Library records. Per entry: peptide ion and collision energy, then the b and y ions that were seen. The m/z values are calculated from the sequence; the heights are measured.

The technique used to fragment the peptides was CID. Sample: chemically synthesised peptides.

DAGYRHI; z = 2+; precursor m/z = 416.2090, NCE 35
358.696 ... 100 (y6^2)
323.177 ... 50 (y5^2)
407.156 ... 45 (b4)
645.347 ... 42 (y5)
350.662 ... 30 (b6^2)
700.316 ... 21 (b6)
187.071 ... 13 (b2)
425.262 ... 11 (y3)
588.325 ... 11 (y4)
563.257 ... 6 (b5)
244.093 ... 6 (b3)
269.161 ... 4 (y2)
132.102 ... 3 (y1)
294.666 ... 3 (y4^2)
716.384 ... 1 (y6)
282.132 ... 1 (b5^2)

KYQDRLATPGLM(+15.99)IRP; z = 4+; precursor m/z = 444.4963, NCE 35
565.801 ... 100 (b10^2)
532.291 ... 59 (y4)
622.343 ... 57 (b11^2)
385.256 ... 47 (y3)
266.649 ... 24 (y4^2)
400.228 ... 13 (y7^2)
695.861 ... 13 (b12^2)
488.764 ... 12 (b8^2)
415.231 ... 11 (b11^3)
323.191 ... 11 (y5^2)
272.172 ... 10 (y2)
377.537 ... 3 (b10^3)
414.245 ... 2 (y11^3)
268.129 ... 2 (b4^2)
501.938 ... 2 (b13^3)
645.375 ... 2 (y5)
535.251 ... 2 (b4)
702.397 ... 2 (y6)
420.224 ... 2 (b3)
542.813 ... 2 (y10^2)
351.702 ... 2 (y6^2)
193.132 ... 1 (y3^2)
358.529 ... 1 (b9^3)
537.291 ... 1 (b9^2)
326.179 ... 1 (b8^3)
620.863 ... 1 (y11^2)
268.817 ... 1 (b6^3)
346.180 ... 1 (b5^2)
742.406 ... 1 (y13^2)
231.122 ... 1 (b5^3)
495.273 ... 1 (y13^3)
450.752 ... 1 (y8^2)
452.587 ... 1 (y12^3)
292.166 ... 1 (b2)
292.496 ... 1 (b7^3)
799.449 ... 1 (y7)
678.377 ... 1 (y12^2)
438.240 ... 1 (b7^2)
875.473 ... 1 (b7)
210.616 ... 1 (b3^2)
830.454 ... 1 (b14^2)
804.436 ... 1 (b6)
691.352 ... 1 (b5)
752.403 ... 1 (b13^2)
976.521 ... 1 (b8)
900.497 ... 1 (y8)
146.586 ... 1 (b2^2)
971.534 ... 1 (y9)
1130.595 ... 1 (b10)
823.938 ... 1 (y14^2)

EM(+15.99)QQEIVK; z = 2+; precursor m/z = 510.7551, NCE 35
488.308 ... 100 (y4)
246.181 ... 55 (y2)
616.366 ... 50 (y5)
744.425 ... 49 (y6)
359.265 ... 42 (y3)
372.716 ... 23 (y6^2)
147.113 ... 20 (y1)
446.234 ... 15 (y7^2)
874.398 ... 14 (b7)
775.329 ... 7 (b6)
277.085 ... 5 (b2)
405.144 ... 3 (b3)
662.245 ... 3 (b5)
891.460 ... 2 (y7)
533.202 ... 1 (b4)

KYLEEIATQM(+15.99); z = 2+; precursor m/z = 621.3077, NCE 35
776.419 ... 100 (b6)
847.456 ... 55 (b7)
466.197 ... 53 (y4)
1076.562 ... 43 (b9)
395.159 ... 34 (y3)
948.504 ... 29 (b8)
663.335 ... 25 (b5)
579.281 ... 24 (y5)
294.112 ... 17 (y2)
534.292 ... 15 (b4)
708.323 ... 12 (y6)
405.250 ... 9 (b3)
837.366 ... 9 (y7)
538.785 ... 7 (b9^2)
950.450 ... 3 (y8)
474.755 ... 2 (b8^2)
292.166 ... 2 (b2)
424.232 ... 1 (b7^2)
332.171 ... 1 (b5^2)
1113.513 ... 1 (y9)

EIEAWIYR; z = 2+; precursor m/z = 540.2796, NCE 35
451.266 ... 100 (y3)
637.346 ... 66 (y4)
338.182 ... 65 (y2)
837.425 ... 26 (y6)
708.383 ... 22 (y5)
243.134 ... 8 (b2)
419.216 ... 5 (y6^2)
742.377 ... 4 (b6)
175.119 ... 4 (y1)
629.293 ... 4 (b5)
443.214 ... 3 (b4)
372.177 ... 3 (b3)
905.440 ... 2 (b7)
475.758 ... 1 (y7^2)
319.176 ... 1 (y4^2)
950.509 ... 1 (y7)